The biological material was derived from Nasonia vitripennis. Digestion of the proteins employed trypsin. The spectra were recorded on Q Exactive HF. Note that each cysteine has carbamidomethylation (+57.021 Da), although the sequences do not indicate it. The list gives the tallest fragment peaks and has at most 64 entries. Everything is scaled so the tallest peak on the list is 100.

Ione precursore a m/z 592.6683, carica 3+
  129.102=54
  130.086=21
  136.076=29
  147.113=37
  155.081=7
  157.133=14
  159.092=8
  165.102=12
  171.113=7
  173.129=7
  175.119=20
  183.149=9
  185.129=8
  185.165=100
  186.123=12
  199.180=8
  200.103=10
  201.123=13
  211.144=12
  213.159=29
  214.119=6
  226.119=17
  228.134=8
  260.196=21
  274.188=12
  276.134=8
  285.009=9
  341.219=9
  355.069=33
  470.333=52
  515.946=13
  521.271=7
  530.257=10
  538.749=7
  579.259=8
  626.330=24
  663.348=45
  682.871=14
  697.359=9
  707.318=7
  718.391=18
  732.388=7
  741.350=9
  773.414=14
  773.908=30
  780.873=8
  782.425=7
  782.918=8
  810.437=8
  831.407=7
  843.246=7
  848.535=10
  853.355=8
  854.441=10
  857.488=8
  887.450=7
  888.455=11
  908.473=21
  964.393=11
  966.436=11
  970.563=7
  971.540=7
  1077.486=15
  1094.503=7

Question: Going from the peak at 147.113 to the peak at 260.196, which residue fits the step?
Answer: A residue mass of 113.084, that of leucine or isoleucine (L/I), matches the observed gap of 113.083.

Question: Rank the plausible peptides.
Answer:
  LVQALCNEHQIPLIK (confident)

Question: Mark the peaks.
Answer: 129.102 (y(1)-H2O), 130.086 (y(1)-NH3), 147.113 (y(1)), 185.165 (a(2)), 213.159 (b(2)), 260.196 (y(2)), 341.219 (b(3)), 470.333 (y(4)), 626.330 (y(10)^2), 682.871 (y(11)^2), 718.391 (y(12)^2), 773.414 (y(13)-H2O^2), 773.908 (y(13)-NH3^2), 782.425 (y(13)^2), 848.535 (y(7))

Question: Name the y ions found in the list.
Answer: y1, y2, y4, y7, y10, y11, y12 and y13.

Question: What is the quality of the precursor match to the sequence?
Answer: The m/z calculates to 592.6661, so the error is +3.8 ppm.

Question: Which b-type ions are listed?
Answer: b2 and b3.

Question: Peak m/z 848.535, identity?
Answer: That's y(7) at m/z 848.535, in other words the last 7 residues (HQIPLIK), charge 1+.